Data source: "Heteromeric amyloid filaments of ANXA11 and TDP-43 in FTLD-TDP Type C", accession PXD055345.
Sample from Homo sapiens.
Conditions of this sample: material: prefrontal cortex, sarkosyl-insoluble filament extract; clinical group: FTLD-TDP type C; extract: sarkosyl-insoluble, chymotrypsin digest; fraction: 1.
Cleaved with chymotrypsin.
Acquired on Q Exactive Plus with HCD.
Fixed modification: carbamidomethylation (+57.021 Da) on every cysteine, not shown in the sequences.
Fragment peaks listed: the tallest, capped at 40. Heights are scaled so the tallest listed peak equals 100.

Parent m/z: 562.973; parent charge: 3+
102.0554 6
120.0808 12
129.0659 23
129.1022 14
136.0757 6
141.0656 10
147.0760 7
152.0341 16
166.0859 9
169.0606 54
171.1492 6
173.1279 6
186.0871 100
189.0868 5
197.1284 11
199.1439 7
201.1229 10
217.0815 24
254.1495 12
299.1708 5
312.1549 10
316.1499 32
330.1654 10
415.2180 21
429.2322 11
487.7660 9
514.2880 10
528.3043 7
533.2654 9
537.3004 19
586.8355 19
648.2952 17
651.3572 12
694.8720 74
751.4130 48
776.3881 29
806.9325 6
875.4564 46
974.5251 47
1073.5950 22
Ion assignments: b2 186.0871 | y12^2 694.8720 | b2-NH3 169.0606 | y13^2 751.4130 | y8 974.5251 | y7 875.4564 | internal SEV 316.1499 | y6 776.3881 | internal SE 217.0815 | y1-H2O 129.0659 | y9 1073.5950 | internal SEVV 415.2180 | y9^2 537.3004 | y10^2 586.8355 | y5 648.2952 | y11^2 651.3572 | internal ISEV 429.2322 | internal ISE-H2O 312.1549 | internal IS 201.1229 | internal ISE 330.1654 | y8^2 487.7660 | y4 533.2654 | internal VV 199.1439 | y1 147.0760 | imm(E) 102.0554 | y14-NH3^2 806.9325 | internal IS-CO 173.1279 | internal VV-CO 171.1492 | b3 299.1708 | internal SE-CO 189.0868
Top candidate: GQISEVVVVKDRETQ
ID confidence: high, 99%
Mods: none
Molecular formula: C71H123N21O26
Calculated mass: 1685.8948 Da
Intensity explained: 87%
Backbone bonds with an ion: 11 of 14
Protein: Cold-inducible RNA-binding protein (CIRBP, Q14011)
Position in protein: 30-44
Precursor neutral mass: 1685.897 Da